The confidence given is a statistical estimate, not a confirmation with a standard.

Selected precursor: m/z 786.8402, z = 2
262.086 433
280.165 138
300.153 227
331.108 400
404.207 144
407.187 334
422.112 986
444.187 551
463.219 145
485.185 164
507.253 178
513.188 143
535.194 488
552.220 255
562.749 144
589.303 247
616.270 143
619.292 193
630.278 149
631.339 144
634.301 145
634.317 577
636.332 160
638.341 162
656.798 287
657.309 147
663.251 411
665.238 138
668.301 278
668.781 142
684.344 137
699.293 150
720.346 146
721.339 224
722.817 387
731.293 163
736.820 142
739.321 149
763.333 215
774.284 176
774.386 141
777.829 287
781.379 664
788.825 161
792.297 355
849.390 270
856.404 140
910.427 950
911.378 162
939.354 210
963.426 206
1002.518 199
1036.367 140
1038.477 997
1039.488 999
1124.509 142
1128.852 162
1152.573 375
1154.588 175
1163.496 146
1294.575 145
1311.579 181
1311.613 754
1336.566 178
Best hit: TC[Carbamidomethyl]C[Carbamidomethyl]LQEFNIMEK (confidence 0.99)
Elemental formula: C65H105N17O22S3
Precursor error: -7.9 ppm
Explained intensity: 49%
Backbone bonds with an ion: 7 of 11
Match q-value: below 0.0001
Observed mass: 1571.666 Da
Residues whose order the peaks leave open: T1-C2, N8-I9, M10-K12
Fragment assignments: 1039.49 [y8 isotope], 1038.48 [y8], 422.11 [b3], 910.43 [y7], 1311.61 [y10], 781.38 [y6], 634.32 [y5], 535.19 [b4], 262.09 [b2], 663.25 [b5], 792.30 [b6], 407.19 [y3], 777.83 [precursor-H2O++], 939.35 [b7], 774.28 [b6-H2O], 1294.58 [y10-NH3], 1036.37 [b8-NH3]

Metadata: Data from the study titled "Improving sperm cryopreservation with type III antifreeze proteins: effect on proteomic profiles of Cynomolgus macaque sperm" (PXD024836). Sample conditions: organism: Macaca fascicularis; material: sperm. Peptides were generated by digestion with trypsin. Tandem mass spectra were obtained on timsTOF Pro.